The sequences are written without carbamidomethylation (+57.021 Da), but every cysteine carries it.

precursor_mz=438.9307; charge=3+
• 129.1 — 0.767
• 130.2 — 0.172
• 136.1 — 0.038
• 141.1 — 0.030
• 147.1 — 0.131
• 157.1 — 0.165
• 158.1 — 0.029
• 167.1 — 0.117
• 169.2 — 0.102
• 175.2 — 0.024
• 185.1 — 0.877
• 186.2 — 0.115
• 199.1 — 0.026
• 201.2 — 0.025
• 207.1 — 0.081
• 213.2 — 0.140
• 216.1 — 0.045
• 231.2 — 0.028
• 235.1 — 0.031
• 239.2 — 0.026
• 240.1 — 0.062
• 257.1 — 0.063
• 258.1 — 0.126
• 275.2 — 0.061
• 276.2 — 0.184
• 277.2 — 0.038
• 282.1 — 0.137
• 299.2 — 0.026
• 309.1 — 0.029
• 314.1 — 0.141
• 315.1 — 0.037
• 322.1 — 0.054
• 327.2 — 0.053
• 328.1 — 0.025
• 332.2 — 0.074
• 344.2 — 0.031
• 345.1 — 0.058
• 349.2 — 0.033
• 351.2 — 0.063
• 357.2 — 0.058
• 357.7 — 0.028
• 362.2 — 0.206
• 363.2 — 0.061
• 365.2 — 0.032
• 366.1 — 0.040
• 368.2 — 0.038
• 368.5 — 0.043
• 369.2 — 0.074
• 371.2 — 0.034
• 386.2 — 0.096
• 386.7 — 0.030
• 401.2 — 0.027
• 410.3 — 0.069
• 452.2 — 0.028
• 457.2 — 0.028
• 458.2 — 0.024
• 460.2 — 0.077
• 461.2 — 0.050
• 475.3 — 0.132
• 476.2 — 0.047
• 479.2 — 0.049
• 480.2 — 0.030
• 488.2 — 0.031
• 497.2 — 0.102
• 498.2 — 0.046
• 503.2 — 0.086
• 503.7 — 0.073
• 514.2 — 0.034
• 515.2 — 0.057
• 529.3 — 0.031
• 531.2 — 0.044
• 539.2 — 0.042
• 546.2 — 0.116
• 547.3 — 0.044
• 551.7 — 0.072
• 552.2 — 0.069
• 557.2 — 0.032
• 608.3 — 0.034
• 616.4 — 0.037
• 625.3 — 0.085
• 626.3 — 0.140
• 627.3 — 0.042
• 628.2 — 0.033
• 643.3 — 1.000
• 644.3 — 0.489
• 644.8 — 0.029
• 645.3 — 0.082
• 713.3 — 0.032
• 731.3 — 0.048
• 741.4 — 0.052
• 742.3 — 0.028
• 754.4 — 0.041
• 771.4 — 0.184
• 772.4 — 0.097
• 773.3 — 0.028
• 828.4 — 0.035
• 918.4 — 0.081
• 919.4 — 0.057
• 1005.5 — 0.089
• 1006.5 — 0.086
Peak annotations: y1-H2O (129.1), y1 (147.1), a2 (185.1), b2 (213.2), y2-NH3 or y7+++ (258.1), y2 (275.2), a3 (282.1), y6++ (322.1), y3-H2O (344.2), y3-NH3 (345.1), y3 (362.2), y3 13C (363.2), y7++ (386.2), y4-H2O (457.2), y4 (475.3), y4 13C (476.2), y9++ (503.2), y5 (546.2), y5 13C (547.3), y11++ (608.3), y6-NH3 (626.3), y6-NH3 13C (627.3), y6 (643.3), y6 13C (644.3), y7 (771.4), y7 13C (772.4), y8 (918.4), y8 13C (919.4), y9 (1005.5)
Ranked matches:
* VLPSFKPALSQK [99%]
Mods: none | Theoretical neutral mass: 1313.7707 Da | Intensity explained: 58% | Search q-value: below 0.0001 | Protein: NADH:ubiquinone reductase (non-electrogenic) (Tery_2062, Q113M1) | Observed mass: 1313.770 Da

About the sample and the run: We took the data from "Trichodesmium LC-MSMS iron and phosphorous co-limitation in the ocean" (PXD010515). Taxon: Trichodesmium erythraeum IMS101. Proteins were subjected to digestion with trypsin. Instrument: Orbitrap Fusion. Low-resolution MS/MS; allow 0.5 m/z on fragment masses.